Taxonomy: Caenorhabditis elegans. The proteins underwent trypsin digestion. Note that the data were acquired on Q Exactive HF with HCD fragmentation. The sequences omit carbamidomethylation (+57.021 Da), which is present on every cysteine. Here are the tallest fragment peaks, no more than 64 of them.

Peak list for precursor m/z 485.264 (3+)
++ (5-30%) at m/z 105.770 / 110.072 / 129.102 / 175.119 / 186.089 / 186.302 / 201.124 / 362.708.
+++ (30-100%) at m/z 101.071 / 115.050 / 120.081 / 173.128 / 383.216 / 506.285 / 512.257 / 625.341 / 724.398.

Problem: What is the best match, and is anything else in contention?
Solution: GGQSLSSLVLEHAR
Conf.: 99%

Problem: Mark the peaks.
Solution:
175.119 y_1
383.216 y_3
512.257 y_4
625.341 y_5
362.708 y_6++
506.285 y_9++
115.050 b_2
173.128 int SL-CO
186.089 int GQ
201.124 int SL
101.071 immonium Q
110.072 immonium H

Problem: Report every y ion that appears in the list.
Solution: y1, y3, y4, y5, y6 and y9.